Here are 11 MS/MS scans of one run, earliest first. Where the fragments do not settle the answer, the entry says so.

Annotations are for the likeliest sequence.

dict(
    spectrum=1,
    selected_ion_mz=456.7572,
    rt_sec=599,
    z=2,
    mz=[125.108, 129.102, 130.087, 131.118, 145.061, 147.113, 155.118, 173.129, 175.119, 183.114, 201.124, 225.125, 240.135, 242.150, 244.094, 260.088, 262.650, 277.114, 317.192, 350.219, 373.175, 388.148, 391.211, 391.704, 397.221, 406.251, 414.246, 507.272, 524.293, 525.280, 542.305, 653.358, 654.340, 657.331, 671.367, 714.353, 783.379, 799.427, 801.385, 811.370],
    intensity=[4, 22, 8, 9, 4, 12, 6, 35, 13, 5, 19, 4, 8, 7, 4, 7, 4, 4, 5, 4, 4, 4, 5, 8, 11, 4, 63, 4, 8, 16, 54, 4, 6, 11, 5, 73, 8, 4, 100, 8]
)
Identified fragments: 147.113 [y1]; 406.251 [y3]; 671.367 [y5]; 799.427 [y6]; 242.150 [b2]; 507.272 [b4]; 129.102 [y1-H2O]; 130.087 [y1-NH3]; 654.340 [y5-NH3]; 391.704 [y6-NH3++]; 225.125 [b2-NH3]
Likeliest peptide: LQQHMKK
Confidence: fair, 70%
Could also be: other [speculative, 30%]

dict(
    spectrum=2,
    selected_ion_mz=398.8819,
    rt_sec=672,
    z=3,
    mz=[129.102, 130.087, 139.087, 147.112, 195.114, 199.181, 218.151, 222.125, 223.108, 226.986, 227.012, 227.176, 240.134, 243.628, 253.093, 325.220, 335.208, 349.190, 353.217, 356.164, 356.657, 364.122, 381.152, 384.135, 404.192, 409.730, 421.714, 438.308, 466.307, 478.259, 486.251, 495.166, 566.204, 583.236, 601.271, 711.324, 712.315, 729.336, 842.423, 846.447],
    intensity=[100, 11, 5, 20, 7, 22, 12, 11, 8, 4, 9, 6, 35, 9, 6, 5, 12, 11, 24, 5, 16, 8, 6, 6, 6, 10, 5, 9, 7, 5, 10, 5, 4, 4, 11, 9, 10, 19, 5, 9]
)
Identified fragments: 147.112 [y1]; 218.151 [y2]; 349.190 [y3]; 486.251 [y4]; 243.628 [y4++]; 601.271 [y5]; 729.336 [y6]; 842.423 [y7]; 421.714 [y7++]; 478.259 [y8++]; 240.134 [b2]; 353.217 [b3]; 466.307 [b4]; 846.447 [b7]; 129.102 [y1-H2O]; 130.087 [y1-NH3]; 711.324 [y6-H2O]; 712.315 [y6-NH3]; 356.164 [y6-H2O++]; 356.657 [y6-NH3++]; 222.125 [b2-H2O]; 223.108 [b2-NH3]; 335.208 [b3-H2O]; 325.220 [a3]; 438.308 [a4]; 199.181 [internal LI-CO]; 227.176 [internal LI]; 253.093 [internal DH]; 381.152 [internal QDH]; 384.135 [internal DHM]
Likeliest peptide: [Glu->pyro-Glu]-EKLIQDHMAK
Confidence: fair, 75%
Could also be: other [speculative, 25%]

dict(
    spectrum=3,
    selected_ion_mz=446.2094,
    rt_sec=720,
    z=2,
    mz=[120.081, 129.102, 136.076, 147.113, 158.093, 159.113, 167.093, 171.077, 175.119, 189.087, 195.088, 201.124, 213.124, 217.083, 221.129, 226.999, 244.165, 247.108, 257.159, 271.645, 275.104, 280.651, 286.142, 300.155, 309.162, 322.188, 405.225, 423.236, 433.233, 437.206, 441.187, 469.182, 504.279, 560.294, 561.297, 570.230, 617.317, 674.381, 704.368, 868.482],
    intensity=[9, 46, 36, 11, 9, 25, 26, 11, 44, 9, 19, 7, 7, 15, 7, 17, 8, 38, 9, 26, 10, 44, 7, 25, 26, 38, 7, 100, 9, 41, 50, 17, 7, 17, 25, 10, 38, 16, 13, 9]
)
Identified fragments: 175.119 [y1]; 322.188 [y2]; 423.236 [y3]; 560.294 [y4]; 280.651 [y4++]; 617.317 [y5]; 309.162 [y5++]; 275.104 [b2]; 469.182 [b4]; 570.230 [b5]; 158.093 [y1-NH3]; 405.225 [y3-H2O]; 271.645 [y4-H2O++]; 300.155 [y5-H2O++]; 247.108 [a2]; 441.187 [a4]; 437.206 [precursor-H2O++]; 167.093 [internal GH-CO]; 195.088 [internal GH]; 120.081 [Imm-F]; 136.076 [Imm-Y]
Likeliest peptide: [Glu->pyro-Glu]-EYGHTFR
Confidence: fair, 75%
Could also be: other [speculative, 25%]

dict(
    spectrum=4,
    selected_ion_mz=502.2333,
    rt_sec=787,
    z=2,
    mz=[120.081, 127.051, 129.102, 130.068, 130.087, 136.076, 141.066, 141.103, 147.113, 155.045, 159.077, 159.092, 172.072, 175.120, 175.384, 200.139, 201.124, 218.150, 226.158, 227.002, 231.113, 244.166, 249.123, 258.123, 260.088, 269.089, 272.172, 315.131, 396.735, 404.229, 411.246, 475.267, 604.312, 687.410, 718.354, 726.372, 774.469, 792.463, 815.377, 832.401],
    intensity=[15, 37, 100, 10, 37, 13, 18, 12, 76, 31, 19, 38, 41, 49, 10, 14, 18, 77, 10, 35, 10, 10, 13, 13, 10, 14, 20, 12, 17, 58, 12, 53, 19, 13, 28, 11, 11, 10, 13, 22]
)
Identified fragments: 147.113 [y1]; 218.150 [y2]; 404.229 [y3]; 475.267 [y4]; 604.312 [y5]; 718.354 [y6]; 832.401 [y7]; 172.072 [b2]; 129.102 [y1-H2O]; 130.087 [y1-NH3]; 200.139 [y2-H2O]; 201.124 [y2-NH3]; 815.377 [y7-NH3]; 155.045 [b2-NH3]; 269.089 [b3-NH3]; 258.123 [a3]; 315.131 [internal NEA]; 159.092 [Imm-W]
Likeliest peptide: GNNNEAWAK
Confidence: firm, 99%
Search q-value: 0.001; Order not shown by the fragments: G1-N2

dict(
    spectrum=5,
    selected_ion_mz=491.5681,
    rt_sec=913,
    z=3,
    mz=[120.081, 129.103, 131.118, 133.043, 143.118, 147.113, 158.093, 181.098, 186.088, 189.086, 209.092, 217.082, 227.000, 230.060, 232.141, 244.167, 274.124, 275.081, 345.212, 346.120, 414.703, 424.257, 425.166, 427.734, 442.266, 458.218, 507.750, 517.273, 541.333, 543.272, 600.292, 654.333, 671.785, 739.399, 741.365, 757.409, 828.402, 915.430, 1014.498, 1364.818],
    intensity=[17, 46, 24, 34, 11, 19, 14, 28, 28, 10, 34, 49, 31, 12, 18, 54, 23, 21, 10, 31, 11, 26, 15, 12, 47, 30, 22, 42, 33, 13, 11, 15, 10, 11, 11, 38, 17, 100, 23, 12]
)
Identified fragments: 517.273 [y4]; 654.333 [y5]; 741.365 [y6]; 828.402 [y7]; 414.703 [y7++]; 915.430 [y8]; 458.218 [y8++]; 1014.498 [y9]; 507.750 [y9++]; 543.272 [y10++]; 600.292 [y11++]; 274.124 [b2]; 158.093 [y1-NH3]; 346.120 [internal C[Carbamidomethyl]NA]; 133.043 [Imm-C(cam)]
Likeliest peptide: IC[Carbamidomethyl]NAVSSSHGLD[Carbamidomethyl]R
Confidence: tentative, 45%
Could also be: other [tentative, 55%]

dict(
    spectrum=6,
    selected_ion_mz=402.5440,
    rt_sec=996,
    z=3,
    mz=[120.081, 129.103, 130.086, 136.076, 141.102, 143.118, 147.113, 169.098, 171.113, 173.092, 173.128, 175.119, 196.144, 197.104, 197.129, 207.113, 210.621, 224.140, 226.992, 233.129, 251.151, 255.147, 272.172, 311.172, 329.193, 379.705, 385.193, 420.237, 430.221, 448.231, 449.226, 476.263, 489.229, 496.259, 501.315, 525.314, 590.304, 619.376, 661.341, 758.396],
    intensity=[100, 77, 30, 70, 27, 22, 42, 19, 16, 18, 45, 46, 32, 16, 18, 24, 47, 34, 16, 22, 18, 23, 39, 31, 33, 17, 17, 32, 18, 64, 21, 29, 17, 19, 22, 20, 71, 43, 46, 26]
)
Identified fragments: 175.119 [y1]; 272.172 [y2]; 329.193 [y3]; 476.263 [y4]; 590.304 [y5]; 661.341 [y6]; 758.396 [y7]; 379.705 [y7++]; 311.172 [b3]; 448.231 [b4]; 255.147 [y2-NH3]; 224.140 [b2-H2O]; 430.221 [b4-H2O]; 420.237 [a4]; 141.102 [internal PA-CO]; 169.098 [internal PA]; 120.081 [Imm-F]
Likeliest peptide: QLS[Dehydrated]HPANFGPR
Confidence: fair, 80%
Could also be: other [speculative, 20%]

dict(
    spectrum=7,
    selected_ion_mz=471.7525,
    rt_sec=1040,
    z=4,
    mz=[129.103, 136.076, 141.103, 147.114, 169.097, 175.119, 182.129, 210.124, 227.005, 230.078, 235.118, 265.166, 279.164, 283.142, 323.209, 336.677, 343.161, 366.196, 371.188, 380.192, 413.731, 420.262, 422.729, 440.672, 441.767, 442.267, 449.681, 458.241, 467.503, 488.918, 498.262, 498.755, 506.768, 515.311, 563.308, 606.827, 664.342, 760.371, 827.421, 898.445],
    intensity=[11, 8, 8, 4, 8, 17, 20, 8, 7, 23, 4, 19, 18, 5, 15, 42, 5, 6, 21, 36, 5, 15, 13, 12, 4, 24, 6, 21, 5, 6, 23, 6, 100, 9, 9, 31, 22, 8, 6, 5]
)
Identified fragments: no assignments
Likeliest peptide: not identified

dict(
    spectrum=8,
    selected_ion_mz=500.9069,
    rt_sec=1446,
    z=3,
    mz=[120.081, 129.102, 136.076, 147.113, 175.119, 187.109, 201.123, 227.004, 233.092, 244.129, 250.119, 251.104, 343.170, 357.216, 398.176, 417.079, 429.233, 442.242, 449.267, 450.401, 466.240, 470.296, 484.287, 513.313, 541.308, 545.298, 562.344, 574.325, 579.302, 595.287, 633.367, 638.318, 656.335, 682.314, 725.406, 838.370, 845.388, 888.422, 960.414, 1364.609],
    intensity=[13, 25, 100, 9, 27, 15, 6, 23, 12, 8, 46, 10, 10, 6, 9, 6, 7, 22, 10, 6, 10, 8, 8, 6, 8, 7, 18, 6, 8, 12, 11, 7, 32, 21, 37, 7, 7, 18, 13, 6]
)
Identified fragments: 175.119 [y1]; 466.240 [y3]; 595.287 [y4]; 682.314 [y5]; 845.388 [y6]; 960.414 [y7]; 343.170 [b3]; 442.242 [b4]; 541.308 [b5]; 656.335 [b6]; 638.318 [b6-H2O]; 888.422 [b8-H2O]; 513.313 [a5]; 233.092 [internal YS-H2O]; 251.104 [internal YS]; 136.076 [Imm-Y]
Likeliest peptide: RGEVVDYSEQYR
Confidence: firm, 99%
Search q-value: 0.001; Order not shown by the fragments: R1-E3, Q10-Y11

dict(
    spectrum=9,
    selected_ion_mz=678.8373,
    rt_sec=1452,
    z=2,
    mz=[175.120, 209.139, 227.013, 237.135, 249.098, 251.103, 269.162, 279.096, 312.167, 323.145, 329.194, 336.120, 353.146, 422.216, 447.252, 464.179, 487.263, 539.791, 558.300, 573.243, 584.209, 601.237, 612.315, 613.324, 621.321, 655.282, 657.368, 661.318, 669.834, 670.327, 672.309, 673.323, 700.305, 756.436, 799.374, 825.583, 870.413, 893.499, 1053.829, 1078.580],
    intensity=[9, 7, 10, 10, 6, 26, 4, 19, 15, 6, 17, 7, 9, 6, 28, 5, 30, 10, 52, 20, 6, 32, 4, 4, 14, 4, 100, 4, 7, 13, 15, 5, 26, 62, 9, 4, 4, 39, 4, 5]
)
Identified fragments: 175.120 [y1]; 329.194 [y3]; 487.263 [y5]; 558.300 [y6]; 657.368 [y7]; 756.436 [y8]; 893.499 [y9]; 447.252 [y9++]; 1078.580 [y11]; 539.791 [y11++]; 621.321 [y12++]; 279.096 [b2]; 336.120 [b3]; 464.179 [b4]; 601.237 [b5]; 700.305 [b6]; 799.374 [b7]; 870.413 [b8]; 312.167 [y3-NH3]; 612.315 [y12-H2O++]; 584.209 [b5-NH3]; 251.103 [a2]; 573.243 [a5]; 672.309 [a6]; 669.834 [precursor-H2O++]; 670.327 [precursor-NH3++]; 209.139 [internal HV-CO]; 237.135 [internal HV]; 323.145 [internal GQH]; 422.216 [internal GQHV]
Likeliest peptide: DYGQHVVAGTPGR
Confidence: firm, 99%
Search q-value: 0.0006; Order not shown by the fragments: G9-T10, P11-G12

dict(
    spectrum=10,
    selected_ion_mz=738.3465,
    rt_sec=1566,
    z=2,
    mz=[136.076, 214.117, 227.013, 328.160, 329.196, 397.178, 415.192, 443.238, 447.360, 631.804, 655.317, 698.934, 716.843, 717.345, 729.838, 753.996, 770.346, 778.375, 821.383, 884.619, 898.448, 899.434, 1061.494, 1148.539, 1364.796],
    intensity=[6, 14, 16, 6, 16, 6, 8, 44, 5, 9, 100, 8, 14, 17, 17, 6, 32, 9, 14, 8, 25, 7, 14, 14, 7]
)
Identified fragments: 329.196 [y3]; 443.238 [y4]; 655.317 [y6]; 770.346 [y7]; 898.448 [y8]; 1061.494 [y9]; 1148.539 [y10]; 631.804 [y11++]; 214.117 [b2]; 328.160 [b3]; 415.192 [b4]; 821.383 [b7]; 397.178 [b4-H2O]; 729.838 [precursor-NH3++]; 136.076 [Imm-Y]
Likeliest peptide: [Carbamyl]-GLNSYKDPDNPGR
Confidence: good, 85%
Could also be: other [speculative, 15%]
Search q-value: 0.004; Order not shown by the fragments: G1-L2, P8-D9, P11-R13

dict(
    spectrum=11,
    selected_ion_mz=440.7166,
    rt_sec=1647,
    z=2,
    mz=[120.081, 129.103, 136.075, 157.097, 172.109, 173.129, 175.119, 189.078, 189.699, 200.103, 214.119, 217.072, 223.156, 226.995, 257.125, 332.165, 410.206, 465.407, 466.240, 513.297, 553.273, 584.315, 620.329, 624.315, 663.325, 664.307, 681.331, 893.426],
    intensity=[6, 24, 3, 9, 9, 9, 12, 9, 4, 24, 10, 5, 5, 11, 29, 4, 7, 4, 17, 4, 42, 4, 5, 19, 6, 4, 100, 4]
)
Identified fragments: no assignments
Likeliest peptide: no confident match

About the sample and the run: The sample analysed here came from Homo sapiens. Digest: trypsin. Fragmentation: HCD; instrument: Orbitrap Exploris 480.